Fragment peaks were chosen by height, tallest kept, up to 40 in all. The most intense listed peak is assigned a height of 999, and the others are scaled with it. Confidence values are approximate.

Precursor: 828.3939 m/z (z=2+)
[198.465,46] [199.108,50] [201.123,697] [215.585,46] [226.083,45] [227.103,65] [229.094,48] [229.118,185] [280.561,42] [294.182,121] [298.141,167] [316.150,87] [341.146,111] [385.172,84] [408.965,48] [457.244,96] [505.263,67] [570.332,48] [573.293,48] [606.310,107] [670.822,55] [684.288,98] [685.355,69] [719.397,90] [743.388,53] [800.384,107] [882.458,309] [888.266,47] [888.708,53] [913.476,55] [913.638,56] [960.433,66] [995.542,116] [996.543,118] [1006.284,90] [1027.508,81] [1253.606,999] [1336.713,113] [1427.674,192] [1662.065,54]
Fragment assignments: 294.18 [y2 +FK], 457.24 [y3 +Y], 570.33 [y4 +I], 685.36 [y5 +D], 800.38 [y6 +D], 913.48 [y7 +L], 1027.51 [y8 +N], 1253.61 [y10 +PE], 670.82 [y11++ +S], 1427.67 [y12 +S], 229.12 [b2 +DI], 316.15 [b3 +S], 298.14 [b3-H2O], 385.17 [b4-H2O], 201.12 [a2], 199.11 [internal PE-CO], 227.10 [internal PE], 341.15 [internal PEN], 684.29 [internal PENLDD]
Call: DISSPENLDDIYFK
Reliability: 0.99
Next best: none
Modified residues: none
Mass error: +0.4 ppm
Share of listed intensity explained: 67%
Source protein: Midasin (MDN1, Q12019)
Residues: 3196-3209
Measured neutral mass: 1654.773 Da
Order not shown by the fragments: D1-I2, P5-E6, F13-K14

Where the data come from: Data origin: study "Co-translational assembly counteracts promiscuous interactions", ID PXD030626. This one is from Saccharomyces cerevisiae. Conditions of this sample: material: affinity pull-down eluate. Cleaved with trypsin. The experiment used Orbitrap Fusion Lumos as its mass spectrometer. The peak lists were processed by MaxQuant, which moves fragments of known charge to their 1+ m/z.